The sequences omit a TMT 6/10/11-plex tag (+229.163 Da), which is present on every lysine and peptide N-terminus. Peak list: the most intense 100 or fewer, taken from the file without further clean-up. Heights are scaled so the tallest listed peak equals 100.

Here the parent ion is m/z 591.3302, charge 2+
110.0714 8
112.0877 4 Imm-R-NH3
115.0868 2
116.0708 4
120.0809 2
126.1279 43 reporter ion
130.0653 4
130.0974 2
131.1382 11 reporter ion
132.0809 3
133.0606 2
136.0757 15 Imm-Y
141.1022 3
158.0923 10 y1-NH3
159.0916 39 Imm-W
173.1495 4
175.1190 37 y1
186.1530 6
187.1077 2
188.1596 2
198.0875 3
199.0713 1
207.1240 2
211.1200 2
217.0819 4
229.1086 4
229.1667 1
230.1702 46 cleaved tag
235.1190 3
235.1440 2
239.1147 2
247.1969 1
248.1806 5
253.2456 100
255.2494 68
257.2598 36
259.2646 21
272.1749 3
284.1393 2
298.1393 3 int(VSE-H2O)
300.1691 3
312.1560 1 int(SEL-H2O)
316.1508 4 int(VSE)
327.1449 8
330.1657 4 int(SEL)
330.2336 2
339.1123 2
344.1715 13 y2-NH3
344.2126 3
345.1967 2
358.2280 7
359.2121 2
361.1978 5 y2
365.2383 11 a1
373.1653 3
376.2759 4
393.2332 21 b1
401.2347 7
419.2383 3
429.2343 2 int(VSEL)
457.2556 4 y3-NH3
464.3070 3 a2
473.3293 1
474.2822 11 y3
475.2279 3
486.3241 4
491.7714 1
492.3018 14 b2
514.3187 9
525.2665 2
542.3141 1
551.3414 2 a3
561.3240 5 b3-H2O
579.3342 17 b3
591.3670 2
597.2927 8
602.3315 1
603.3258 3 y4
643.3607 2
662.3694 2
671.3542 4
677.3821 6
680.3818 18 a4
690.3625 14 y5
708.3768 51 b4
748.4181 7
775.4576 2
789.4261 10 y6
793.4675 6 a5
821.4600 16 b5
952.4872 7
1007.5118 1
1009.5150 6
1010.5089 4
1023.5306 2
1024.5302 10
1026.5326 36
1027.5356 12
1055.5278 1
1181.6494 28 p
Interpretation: YVSELWR
Match probability: 0.99
Elemental formula: C53[13C]4H85N12[15N]O14
Calculated mass: 1180.6443 Da
Precursor error: +1.3 ppm
Bonds covered: 6 of 6
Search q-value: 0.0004
From protein: Ribosomal protein L15 (KIW84_053305, A0A9D4WQ37)
Protein positions: 33-39
Taxon: Pisum sativum

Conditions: The material is from Lathyrus oleraceus subsp. oleraceus. Experimental condition: material: seed protein isolate. Digestion was done with trypsin. Tandem mass spectra were obtained on Q Exactive.